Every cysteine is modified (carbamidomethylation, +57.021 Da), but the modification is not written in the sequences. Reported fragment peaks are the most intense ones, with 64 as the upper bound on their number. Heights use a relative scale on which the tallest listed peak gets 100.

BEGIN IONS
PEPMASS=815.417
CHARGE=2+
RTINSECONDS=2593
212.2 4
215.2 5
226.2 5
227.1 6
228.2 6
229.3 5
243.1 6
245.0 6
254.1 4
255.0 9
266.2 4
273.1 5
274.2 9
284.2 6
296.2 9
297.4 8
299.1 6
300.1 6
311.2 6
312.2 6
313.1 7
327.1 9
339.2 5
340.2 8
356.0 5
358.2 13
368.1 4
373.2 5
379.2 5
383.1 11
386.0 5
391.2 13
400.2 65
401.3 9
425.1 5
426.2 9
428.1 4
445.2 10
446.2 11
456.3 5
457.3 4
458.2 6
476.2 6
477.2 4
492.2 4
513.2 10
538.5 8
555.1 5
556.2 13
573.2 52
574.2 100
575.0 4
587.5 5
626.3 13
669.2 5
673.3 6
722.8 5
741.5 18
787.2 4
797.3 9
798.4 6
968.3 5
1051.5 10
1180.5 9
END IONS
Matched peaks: 400.2 = y3, 741.5 = y6, 358.2 = a5, 626.3 = y5, 383.1 = y3-NH3, 513.2 = y4, 255.0 = b4-H2O, 401.3 = y3 isotope, 245.0 = a4, 273.1 = b4, 386.0 = b5, 368.1 = b5-H2O
Interpretation: AGSGIEM(ox)NLDLIPQR (99%)
Mods: oxidation on M7 | Intensity explained: 26% | Backbone bonds with an ion: 6 of 14 | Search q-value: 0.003 | Protein match: Phosphoribosylformylglycinamidine synthase subunit PurL (purL, P12042) | Species: Bacillus subtilis | Observed mass: 1628.819 Da | Residues the ladder does not order: A1-G4, E6-L9, P13-R15

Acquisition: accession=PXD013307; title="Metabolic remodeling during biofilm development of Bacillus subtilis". In terms of species, the sample is from Bacillus subtilis subsp. subtilis NCIB 3610 = ATCC 6051 = DSM 10. Recorded for this sample: strain: NCIB 3610; material: pellicle biofilm cells; time: 32 h. Proteolysis was carried out with trypsin. The spectra were recorded with HCD fragmentation. Fragment masses are of low resolution, good to about 0.5 m/z.